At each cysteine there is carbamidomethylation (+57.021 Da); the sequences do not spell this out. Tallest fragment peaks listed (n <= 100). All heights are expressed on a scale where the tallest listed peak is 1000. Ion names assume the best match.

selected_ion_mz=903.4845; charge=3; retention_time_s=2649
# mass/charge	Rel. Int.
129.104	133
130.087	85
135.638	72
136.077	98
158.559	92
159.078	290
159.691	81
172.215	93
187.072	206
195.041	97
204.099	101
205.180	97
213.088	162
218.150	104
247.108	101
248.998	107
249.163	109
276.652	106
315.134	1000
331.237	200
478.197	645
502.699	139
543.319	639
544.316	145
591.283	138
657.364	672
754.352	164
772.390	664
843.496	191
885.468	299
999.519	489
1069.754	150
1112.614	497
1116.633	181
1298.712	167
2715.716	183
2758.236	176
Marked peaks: 129.104 = y1-H2O; 130.087 = y1-NH3; 136.077 = imm(Y); 159.078 = a2; 187.072 = b2; 213.088 = internal-PD; 218.150 = y2; 315.134 = b3; 331.237 = y3; 478.197 = b4; 543.319 = y5; 591.283 = b5; 657.364 = y6; 754.352 = b6; 772.390 = y7; 885.468 = y8; 999.519 = y9; 1112.614 = y10
Putative peptide: DAQYLYLKGTKSEVLNIDNPDLAK
Confidence: 0.99
Mods: none
Monoisotopic mass: 2707.4069 Da
Precursor error: +9.2 ppm
Share of listed intensity explained: 73%
Taxon: Homo sapiens
Observed mass: 2707.432 Da
Stretches of unproven order: D1-A2, L7-V14, P20-D21, A23-K24

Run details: The sample was sourced from Homo sapiens. Protein cleavage by trypsin. Fragmented using HCD.